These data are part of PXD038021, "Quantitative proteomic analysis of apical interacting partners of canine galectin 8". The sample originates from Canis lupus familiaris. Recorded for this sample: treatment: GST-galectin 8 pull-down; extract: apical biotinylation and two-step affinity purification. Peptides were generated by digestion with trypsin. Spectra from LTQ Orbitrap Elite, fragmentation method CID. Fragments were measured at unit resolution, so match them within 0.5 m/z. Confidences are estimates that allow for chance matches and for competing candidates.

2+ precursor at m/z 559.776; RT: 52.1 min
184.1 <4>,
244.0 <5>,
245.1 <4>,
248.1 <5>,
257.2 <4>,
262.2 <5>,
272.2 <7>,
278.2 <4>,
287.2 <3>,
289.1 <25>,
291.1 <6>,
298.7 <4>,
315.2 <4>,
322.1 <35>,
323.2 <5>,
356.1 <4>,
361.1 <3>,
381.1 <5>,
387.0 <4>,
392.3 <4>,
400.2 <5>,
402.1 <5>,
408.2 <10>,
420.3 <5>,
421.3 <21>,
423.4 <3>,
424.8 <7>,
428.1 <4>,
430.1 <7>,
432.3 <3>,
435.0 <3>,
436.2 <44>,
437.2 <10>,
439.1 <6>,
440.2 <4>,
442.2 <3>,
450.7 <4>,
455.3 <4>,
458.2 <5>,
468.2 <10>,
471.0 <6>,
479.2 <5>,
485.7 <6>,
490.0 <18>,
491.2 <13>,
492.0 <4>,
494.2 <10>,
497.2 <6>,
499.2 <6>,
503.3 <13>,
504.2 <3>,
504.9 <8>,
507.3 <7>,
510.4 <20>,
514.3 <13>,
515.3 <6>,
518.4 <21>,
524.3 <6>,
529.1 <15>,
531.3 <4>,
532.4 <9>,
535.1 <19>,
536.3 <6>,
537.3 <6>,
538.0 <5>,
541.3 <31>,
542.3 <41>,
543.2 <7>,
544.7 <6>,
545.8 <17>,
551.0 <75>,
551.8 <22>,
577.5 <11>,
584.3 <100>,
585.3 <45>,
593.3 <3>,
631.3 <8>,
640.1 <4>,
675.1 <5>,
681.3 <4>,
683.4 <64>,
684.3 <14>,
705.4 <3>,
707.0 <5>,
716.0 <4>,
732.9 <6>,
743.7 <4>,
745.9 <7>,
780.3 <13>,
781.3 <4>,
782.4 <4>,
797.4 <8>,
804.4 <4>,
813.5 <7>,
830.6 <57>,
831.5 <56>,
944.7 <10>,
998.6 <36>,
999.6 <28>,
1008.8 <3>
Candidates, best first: {"C[+71.0371]NFVYVFR": 0.70}
Observed mass: 1117.537 Da
Ion assignments: [(322.1, "y2 +FR"), (421.3, "y3 +V"), (584.3, "y4 +Y"), (683.4, "y5 +V"), (830.6, "y6 +F"), (289.1, "b2 +C[+71.0371]N"), (436.2, "b3 +F"), (535.1, "b4 +V"), (797.4, "b6 +YV"), (272.2, "b2-17"), (681.3, "b5-17"), (780.3, "b6-17"), (408.2, "a3"), (944.7, "y7 or b7"), (551.0, "precursor-18^2"), (437.2, "b3+i"), (536.3, "b4+i"), (585.3, "y4+i"), (684.3, "y5+i"), (781.3, "b6-17+i")]